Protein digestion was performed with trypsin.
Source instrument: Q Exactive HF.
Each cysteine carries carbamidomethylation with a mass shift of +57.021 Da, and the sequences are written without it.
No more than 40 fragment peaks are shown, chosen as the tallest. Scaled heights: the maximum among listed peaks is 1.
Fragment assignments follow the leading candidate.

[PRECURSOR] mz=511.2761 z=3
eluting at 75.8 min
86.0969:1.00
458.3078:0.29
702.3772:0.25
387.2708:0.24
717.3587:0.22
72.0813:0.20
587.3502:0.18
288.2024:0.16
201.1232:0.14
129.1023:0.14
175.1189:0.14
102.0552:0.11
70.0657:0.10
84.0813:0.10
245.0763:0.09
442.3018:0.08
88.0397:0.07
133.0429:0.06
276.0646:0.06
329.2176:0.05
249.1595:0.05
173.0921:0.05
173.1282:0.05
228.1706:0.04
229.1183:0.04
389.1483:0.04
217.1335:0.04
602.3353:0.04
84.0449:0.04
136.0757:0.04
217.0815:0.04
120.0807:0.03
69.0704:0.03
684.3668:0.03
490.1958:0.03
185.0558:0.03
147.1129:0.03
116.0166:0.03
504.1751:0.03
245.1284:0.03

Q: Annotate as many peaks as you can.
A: y(1) at 175.1189; y(2) at 288.2024; y(3) at 387.2708; y(4) at 458.3078; y(5) at 587.3502; y(6) at 702.3772; b(2) at 228.1706; b(3) at 329.2176; b(4) at 442.3018; b(5) at 602.3353; b(6) at 717.3587; y(6)-H2O at 684.3668; int(VT-CO) at 173.1282; int(VT) at 201.1232; int(DE-CO) at 217.0815; int(DI) at 229.1183; int(DE) at 245.0763; int(CD) at 276.0646; int(LCD) at 389.1483; int(TLCD) at 490.1958; int(CDID) at 504.1751; V immonium at 72.0813; E-H2O immonium at 84.0449; K-NH3 immonium at 84.0813; L/I immonium at 86.0969; D immonium at 88.0397; E immonium at 102.0552; C(cam) immonium at 133.0429

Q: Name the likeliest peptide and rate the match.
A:
1. KVTLCDIDEAVIR - 0.99

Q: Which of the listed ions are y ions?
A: y1, y2, y3, y4, y5 and y6.

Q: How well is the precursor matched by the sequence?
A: From the calculated m/z, 511.2765, an error of -0.7 ppm follows.

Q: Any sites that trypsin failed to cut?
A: Yes, 1; the enzyme did not cut after K1.

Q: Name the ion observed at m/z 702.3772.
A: The signal at m/z 702.3772 is annotated y(6): the last 6 residues (DEAVIR), charge 1+.